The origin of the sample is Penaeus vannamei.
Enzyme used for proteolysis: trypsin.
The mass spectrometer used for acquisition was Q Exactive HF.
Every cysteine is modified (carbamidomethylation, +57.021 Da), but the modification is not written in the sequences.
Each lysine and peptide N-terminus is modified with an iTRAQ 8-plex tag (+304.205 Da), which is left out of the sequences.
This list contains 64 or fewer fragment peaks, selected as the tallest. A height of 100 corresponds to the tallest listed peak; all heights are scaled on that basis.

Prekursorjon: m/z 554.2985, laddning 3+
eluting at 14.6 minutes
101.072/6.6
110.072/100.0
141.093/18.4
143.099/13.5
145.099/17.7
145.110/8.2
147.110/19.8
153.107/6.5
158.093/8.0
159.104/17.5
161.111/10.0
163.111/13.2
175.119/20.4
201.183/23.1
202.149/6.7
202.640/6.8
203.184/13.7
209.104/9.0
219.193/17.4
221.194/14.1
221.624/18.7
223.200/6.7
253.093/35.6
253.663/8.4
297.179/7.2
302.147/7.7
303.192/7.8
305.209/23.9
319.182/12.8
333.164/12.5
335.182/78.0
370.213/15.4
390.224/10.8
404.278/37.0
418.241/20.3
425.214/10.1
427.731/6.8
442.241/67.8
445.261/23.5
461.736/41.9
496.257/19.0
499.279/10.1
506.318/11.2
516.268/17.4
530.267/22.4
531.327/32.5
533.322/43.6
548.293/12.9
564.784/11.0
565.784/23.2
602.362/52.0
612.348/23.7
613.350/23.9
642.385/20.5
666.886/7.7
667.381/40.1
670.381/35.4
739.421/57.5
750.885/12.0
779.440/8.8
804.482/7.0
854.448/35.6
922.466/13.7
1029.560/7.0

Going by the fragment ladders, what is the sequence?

From precursor m/z 554.2985 and charge 3+, the neutral mass comes to 1659.874 Da.

y-ion series, C-terminus onward, starting at 19.018 (water plus a proton):
y1 175.119: +156.101 = R
y(n) 418.241: +243.122 = a gap (could be R + S, in either order)
y(n) 531.327: +113.086 = L/I
y(n) 602.362: +71.035 = A
y(n) 739.421: +137.059 = H
y(n) 854.448: +115.027 = D
Step from the final y ion to the whole peptide (MH+): 806.43 = a stretch that the mass alone does not identify

b series, read from the N-terminus, starting from a proton (1.007):
b1 404.278: +403.271 = V with the terminal +304.21
b2 533.322: +129.044 = E
b3 670.381: +137.059 = H
b5 922.466: +252.085 = a gap (could be D + H, in either order)

Between the cleavages of b 670.381 and y 854.448, by the precursor mass: 137.06 = H

Partial sequence: VEHHDHAL<243.122>R. I and L are not distinguished.

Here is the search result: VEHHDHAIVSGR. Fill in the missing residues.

Gap 243.122 -> VSG (243.122)
The whole peptide comes to 1659.875 Da, against 1659.874 measured.

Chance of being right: 0.99
Fragment ions: 110.072 -> immonium H | 739.421 -> y7 | 602.362 -> y6 | 533.322 -> b2 | 461.736 -> b5(2+) | 404.278 -> b1 | 854.448 -> y8 | 253.093 -> int. HD | 670.381 -> b3 | 531.327 -> y5 | 565.784 -> b7(2+) | 530.267 -> b6(2+) | 642.385 -> a3 | 175.119 -> y1 | 418.241 -> y4 | 496.257 -> y9(2+) | 370.213 -> y7(2+) | 922.466 -> b5 | 548.293 -> parent-H2O(3+) | 564.784 -> y10(2+) | 209.104 -> int. HA | 158.093 -> y1-NH3 | 302.147 -> y3-NH3 | 427.731 -> y8(2+)